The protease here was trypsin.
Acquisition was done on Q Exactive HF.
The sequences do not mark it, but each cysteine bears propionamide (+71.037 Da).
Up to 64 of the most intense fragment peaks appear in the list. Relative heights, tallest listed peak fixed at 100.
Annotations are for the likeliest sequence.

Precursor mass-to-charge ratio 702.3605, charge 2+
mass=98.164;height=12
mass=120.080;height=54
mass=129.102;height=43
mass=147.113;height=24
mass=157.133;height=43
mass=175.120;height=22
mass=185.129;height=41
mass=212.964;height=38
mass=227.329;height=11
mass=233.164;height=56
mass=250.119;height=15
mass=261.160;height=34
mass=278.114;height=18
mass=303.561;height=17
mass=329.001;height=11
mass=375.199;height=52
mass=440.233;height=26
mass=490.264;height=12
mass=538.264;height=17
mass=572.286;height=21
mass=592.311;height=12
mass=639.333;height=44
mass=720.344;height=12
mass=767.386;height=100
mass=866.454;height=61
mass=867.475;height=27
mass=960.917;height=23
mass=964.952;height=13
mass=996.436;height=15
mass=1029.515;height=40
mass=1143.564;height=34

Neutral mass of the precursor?
Taking the proton mass 1.00728 off the m/z and then multiplying by 2 gives 1402.706 Da.

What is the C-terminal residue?
Arginine [R].

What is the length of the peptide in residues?
Peptide length = 11 residues.

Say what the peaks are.
175.120 [y(1)] | 440.233 [y(3)] | 639.333 [y(5)] | 767.386 [y(6)] | 866.454 [y(7)] | 1029.515 [y(8)] | 1143.564 [y(9)] | 572.286 [y(9)(2+)] | 261.160 [b(2)] | 375.199 [b(3)] | 538.264 [b(4)] | 233.164 [a(2)] | 250.119 [NY-CO internal] | 278.114 [NY internal] | 490.264 [LNYV internal] | 120.080 [imm F]

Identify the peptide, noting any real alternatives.
FLNYVQAQHQR
Match probability: 99%

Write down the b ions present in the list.
b2, b3 and b4.